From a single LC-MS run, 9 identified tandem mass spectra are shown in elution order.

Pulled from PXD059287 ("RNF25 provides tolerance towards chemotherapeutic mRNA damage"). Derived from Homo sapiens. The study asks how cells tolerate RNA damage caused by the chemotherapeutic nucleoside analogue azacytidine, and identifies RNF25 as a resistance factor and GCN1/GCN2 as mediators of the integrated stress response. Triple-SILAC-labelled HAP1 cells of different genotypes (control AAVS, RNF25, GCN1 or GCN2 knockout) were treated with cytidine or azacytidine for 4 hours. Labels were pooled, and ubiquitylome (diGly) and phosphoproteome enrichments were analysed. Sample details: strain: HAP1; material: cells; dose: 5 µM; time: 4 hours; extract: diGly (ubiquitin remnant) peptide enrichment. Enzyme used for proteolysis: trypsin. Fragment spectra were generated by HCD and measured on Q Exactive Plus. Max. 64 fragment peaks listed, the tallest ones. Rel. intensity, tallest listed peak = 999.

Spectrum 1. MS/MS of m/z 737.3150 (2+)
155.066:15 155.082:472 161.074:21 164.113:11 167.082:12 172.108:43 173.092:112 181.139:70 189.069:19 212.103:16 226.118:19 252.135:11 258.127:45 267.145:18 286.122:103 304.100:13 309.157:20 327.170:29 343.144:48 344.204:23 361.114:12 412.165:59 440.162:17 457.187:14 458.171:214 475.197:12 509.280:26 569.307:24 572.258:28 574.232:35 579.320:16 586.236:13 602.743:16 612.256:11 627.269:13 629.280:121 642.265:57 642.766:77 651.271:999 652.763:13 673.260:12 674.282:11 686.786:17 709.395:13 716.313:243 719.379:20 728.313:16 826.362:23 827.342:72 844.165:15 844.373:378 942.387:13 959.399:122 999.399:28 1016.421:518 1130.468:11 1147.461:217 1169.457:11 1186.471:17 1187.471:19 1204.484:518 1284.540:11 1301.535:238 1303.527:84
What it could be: {"TAPGMGDQSGC[+125.0477]YR[+6.0201]": 0.90}
Peak identities: 181.139 is y1; 344.204 is y2; 572.258 is y3; 629.280 is y4; 716.313 is y5; 844.373 is y6; 959.399 is y7; 1016.421 is y8; 1147.461 is y9; 574.232 is y9^2; 1204.484 is y10; 602.743 is y10^2; 1301.535 is y11; 651.271 is y11^2; 686.786 is y12^2; 173.092 is b2; 327.170 is b4; 164.113 is y1-17; 826.362 is y6-18; 999.399 is y8-17; 1186.471 is y10-18; 642.265 is y11-18^2; 155.082 is b2-18; 252.135 is b3-18; 309.157 is b4-18; 827.342 is b9-18; 728.313 is p-18^2; 161.074 is int. GM-28; 189.069 is int. GM; 226.118 is int. APG; 286.122 is int. PGM; 343.144 is int. PGMG; 458.171 is int. PGMGD; 642.766 is y11-18^2+i; 1187.471 is y10-18+i

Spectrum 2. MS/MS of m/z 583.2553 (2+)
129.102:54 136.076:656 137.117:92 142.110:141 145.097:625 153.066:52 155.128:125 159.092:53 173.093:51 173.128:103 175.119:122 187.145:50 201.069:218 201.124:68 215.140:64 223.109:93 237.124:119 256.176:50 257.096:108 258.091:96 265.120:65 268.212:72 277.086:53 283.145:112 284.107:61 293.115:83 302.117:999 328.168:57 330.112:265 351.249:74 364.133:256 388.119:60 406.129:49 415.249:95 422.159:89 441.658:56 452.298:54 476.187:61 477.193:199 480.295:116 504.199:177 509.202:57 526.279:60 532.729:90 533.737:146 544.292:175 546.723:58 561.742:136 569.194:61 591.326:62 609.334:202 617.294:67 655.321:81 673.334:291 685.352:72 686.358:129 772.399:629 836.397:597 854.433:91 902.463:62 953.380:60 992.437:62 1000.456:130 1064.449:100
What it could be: {"TC[+125.0477]YEEM[+15.9949]LK[+8.0142]": 0.90}
Peak identities: 155.128 is y1; 268.212 is y2; 415.249 is y3; 544.292 is y4; 673.334 is y5; 836.397 is y6; 1064.449 is y7; 532.729 is y7^2; 330.112 is b2; 137.117 is y1-18; 351.249 is y3-64; 480.295 is y4-64; 526.279 is y4-18; 609.334 is y5-64; 655.321 is y5-18; 328.168 is y5-18^2; 772.399 is y6-64; 1000.456 is y7-64; 302.117 is a2; 388.119 is int. EEM[+15.9949]-18; 406.129 is int. EEM[+15.9949]; 422.159 is int. YEE; 569.194 is int. YEEM[+15.9949]; 136.076 is imm(Y)

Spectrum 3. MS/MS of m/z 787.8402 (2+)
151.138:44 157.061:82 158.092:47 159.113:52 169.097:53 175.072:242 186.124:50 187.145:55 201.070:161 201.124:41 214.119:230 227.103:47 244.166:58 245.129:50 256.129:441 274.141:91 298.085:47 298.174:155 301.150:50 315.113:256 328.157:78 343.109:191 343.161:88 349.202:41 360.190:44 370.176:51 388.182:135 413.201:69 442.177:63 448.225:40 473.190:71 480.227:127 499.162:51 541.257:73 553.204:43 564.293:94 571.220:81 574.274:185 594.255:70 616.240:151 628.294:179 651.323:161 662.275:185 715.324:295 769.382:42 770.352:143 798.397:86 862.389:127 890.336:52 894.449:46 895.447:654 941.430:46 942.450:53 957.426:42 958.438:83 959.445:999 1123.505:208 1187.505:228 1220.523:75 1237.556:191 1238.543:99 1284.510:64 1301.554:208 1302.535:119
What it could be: {"SSVNC[+125.0477]PFSSQDM[+15.9949]K[+4.0251]": 0.90}
Peak identities: 151.138 is y1; 298.174 is y2; 413.201 is y3; 541.257 is y4; 628.294 is y5; 715.324 is y6; 862.389 is y7; 959.445 is y8; 480.227 is y8^2; 1187.505 is y9; 594.255 is y9^2; 1301.554 is y10; 175.072 is b2; 274.141 is b3; 388.182 is b4; 616.240 is b5; 349.202 is y3-64; 564.293 is y5-64; 651.323 is y6-64; 798.397 is y7-64; 895.447 is y8-64; 941.430 is y8-18; 448.225 is y8-64^2; 1123.505 is y9-64; 1237.556 is y10-64; 1284.510 is y10-17; 157.061 is b2-18; 256.129 is b3-18; 370.176 is b4-18; 360.190 is a4; 186.124 is int. VN-28; 214.119 is int. VN; 245.129 is int. PF; 301.150 is int. SVN; 315.113 is int. NC[+125.0477]-28; 343.109 is int. NC[+125.0477]; 442.177 is int. VNC[+125.0477]; 473.190 is int. C[+125.0477]PF; 662.275 is int. PFSSQD

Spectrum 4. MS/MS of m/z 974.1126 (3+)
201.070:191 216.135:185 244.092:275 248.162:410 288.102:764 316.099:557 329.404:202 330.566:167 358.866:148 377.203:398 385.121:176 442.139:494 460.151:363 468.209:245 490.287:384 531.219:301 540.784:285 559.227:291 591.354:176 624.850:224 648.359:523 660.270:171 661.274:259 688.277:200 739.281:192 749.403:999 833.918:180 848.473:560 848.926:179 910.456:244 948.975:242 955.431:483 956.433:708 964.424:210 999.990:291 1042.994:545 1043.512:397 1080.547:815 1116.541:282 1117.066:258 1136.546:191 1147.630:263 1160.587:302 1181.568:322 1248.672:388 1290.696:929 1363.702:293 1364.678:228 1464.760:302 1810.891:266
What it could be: {"SC[+125.0477]SGVEFSTSGSSNTDTGK[+114.0429]VTGTLETK picked at isotope +1": 0.90}
Peak identities: 248.162 is y2; 377.203 is y3; 490.287 is y4; 648.359 is y6; 749.403 is y7; 848.473 is y8; 1147.630 is y10; 1248.672 is y11; 624.850 is y11^2; 1363.702 is y12; 1464.760 is y13; 948.975 is y18^2; 1042.994 is y20^2; 1116.541 is y21^2; 316.099 is b2; 460.151 is b4; 559.227 is b5; 385.121 is b3-18; 442.139 is b4-18; 288.102 is a2

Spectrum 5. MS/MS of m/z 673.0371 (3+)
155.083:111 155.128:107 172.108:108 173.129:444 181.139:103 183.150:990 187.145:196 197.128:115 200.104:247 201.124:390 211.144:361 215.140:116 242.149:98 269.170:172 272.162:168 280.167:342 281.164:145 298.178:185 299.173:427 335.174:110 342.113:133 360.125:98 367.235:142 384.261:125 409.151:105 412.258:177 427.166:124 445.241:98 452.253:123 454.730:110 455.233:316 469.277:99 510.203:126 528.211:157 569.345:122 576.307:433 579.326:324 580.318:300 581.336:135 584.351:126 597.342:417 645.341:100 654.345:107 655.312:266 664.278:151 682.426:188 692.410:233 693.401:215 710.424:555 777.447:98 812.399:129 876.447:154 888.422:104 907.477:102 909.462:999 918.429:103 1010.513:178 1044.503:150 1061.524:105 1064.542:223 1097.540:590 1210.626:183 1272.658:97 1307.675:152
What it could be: {"QAVLGAGLPISTPC[+125.0477]TTINK[+8.0142]": 0.90}
Peak identities: 155.128 is y1; 269.170 is y2; 584.351 is y5; 812.399 is y6; 909.462 is y7; 455.233 is y7^2; 1010.513 is y8; 1097.540 is y9; 1210.626 is y10; 1307.675 is y11; 654.345 is y11^2; 200.104 is b2; 299.173 is b3; 412.258 is b4; 469.277 is b5; 597.342 is b7; 710.424 is b8; 645.341 is y11-18^2; 281.164 is b3-18; 452.253 is b5-17; 579.326 is b7-18; 580.318 is b7-17; 692.410 is b8-18; 693.401 is b8-17; 172.108 is a2; 384.261 is a4; 569.345 is a7; 682.426 is a8; 173.129 is int. IS-28; 183.150 is int. LP-28; 187.145 is int. TI-28; 197.128 is int. TI-18; 201.124 is int. IS; 211.144 is int. LP; 215.140 is int. TI; 242.149 is int. LGA; 280.167 is int. PIS-18; 298.178 is int. PIS; 427.166 is int. TPC[+125.0477]; 528.211 is int. TPC[+125.0477]T

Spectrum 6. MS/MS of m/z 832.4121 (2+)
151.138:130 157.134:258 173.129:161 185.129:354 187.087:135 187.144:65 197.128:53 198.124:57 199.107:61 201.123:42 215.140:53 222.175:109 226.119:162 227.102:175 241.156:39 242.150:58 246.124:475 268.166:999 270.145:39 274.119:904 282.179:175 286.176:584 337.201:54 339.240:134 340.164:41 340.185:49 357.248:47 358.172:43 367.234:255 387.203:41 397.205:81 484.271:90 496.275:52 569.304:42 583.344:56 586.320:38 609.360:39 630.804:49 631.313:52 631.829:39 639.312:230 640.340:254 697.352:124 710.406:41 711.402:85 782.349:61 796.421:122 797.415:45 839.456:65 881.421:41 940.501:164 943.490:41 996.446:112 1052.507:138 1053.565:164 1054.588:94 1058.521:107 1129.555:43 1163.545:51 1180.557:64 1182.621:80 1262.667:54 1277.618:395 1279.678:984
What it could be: {"SWLPQNC[+125.0477]TLVDMK[+4.0251]": 0.90}
Peak identities: 151.138 is y1; 282.179 is y2; 397.205 is y3; 496.275 is y4; 609.360 is y5; 710.406 is y6; 1052.507 is y8; 1180.557 is y9; 1277.618 is y10; 639.312 is y10^2; 274.119 is b2; 387.203 is b3; 1163.545 is y9-17; 630.804 is y10-17^2; 246.124 is a2; 340.164 is int. PQN; 782.349 is int. PQNC[+125.0477]TL

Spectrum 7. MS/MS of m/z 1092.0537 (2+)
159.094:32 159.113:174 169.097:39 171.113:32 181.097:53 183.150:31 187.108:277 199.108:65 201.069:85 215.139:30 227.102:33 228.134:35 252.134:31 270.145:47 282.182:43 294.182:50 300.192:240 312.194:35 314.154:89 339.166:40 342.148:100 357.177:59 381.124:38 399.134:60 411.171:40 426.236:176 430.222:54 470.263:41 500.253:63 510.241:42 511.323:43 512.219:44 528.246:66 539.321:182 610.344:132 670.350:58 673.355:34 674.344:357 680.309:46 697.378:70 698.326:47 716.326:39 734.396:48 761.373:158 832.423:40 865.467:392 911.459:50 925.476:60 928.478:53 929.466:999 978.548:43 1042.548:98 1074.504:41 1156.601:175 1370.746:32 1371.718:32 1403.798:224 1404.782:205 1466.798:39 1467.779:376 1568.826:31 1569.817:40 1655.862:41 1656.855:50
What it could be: {"SVLC[+125.0477]STPTINIPASPFM[+15.9949]QK[+8.0142]": 0.90}
Peak identities: 430.222 is y3; 674.344 is y5; 761.373 is y6; 832.423 is y7; 929.466 is y8; 1042.548 is y9; 1156.601 is y10; 1467.779 is y13; 734.396 is y13^2; 1568.826 is y14; 1655.862 is y15; 187.108 is b2; 300.192 is b3; 528.246 is b4; 716.326 is b6; 610.344 is y5-64; 697.378 is y6-64; 865.467 is y8-64; 911.459 is y8-18; 978.548 is y9-64; 169.097 is b2-18; 282.182 is b3-18; 510.241 is b4-18; 698.326 is b6-18; 159.113 is a2; 500.253 is a4; 171.113 is int. TP-28; 181.097 is int. TP-18; 199.108 is int. TP; 215.139 is int. TI; 228.134 is int. IN; 294.182 is int. PTI-18; 312.194 is int. PTI; 314.154 is int. LC[+125.0477]-28; 342.148 is int. LC[+125.0477]; 426.236 is int. PTIN; 539.321 is int. PTINI; 1569.817 is y14+i; 1656.855 is y15+i

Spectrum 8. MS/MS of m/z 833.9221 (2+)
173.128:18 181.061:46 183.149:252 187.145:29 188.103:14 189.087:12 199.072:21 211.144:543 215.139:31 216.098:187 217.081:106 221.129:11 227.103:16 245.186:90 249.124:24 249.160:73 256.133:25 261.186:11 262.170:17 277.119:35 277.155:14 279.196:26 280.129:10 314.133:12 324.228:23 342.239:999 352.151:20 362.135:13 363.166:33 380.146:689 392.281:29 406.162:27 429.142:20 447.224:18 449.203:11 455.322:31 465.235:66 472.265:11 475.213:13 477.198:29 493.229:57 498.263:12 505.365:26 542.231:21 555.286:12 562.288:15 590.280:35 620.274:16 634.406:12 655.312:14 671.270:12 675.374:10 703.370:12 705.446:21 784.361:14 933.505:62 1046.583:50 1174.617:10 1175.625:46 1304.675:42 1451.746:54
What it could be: {"SQFEELC[+125.0477]AELLQK[+4.0251]": 0.90}
Peak identities: 279.196 is y2; 392.281 is y3; 505.365 is y4; 634.406 is y5; 705.446 is y6; 933.505 is y7; 1046.583 is y8; 1175.625 is y9; 1304.675 is y10; 1451.746 is y11; 216.098 is b2; 363.166 is b3; 261.186 is y2-18; 262.170 is y2-17; 199.072 is b2-17; 188.103 is a2

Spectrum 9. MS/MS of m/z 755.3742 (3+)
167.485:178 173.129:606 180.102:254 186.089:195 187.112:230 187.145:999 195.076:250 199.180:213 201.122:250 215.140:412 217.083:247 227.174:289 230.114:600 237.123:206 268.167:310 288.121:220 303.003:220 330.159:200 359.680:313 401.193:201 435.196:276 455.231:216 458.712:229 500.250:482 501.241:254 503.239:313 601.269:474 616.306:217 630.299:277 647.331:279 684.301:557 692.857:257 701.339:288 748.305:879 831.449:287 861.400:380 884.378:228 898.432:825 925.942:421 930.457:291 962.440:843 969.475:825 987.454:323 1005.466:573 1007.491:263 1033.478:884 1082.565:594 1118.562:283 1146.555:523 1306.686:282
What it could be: {"TQGNVFATDAILATLM[+15.9949]SC[+125.0477]TR[+10.0083]": 0.90}
Peak identities: 601.269 is y4; 748.305 is y5; 861.400 is y6; 962.440 is y7; 1033.478 is y8; 1146.555 is y9; 230.114 is b2; 500.250 is b5; 647.331 is b6; 1005.466 is b10; 1118.562 is b11; 268.167 is y2-18; 969.475 is y8-64; 1082.565 is y9-64; 630.299 is b6-17; 701.339 is b7-17; 987.454 is b10-18; 288.121 is int. ATD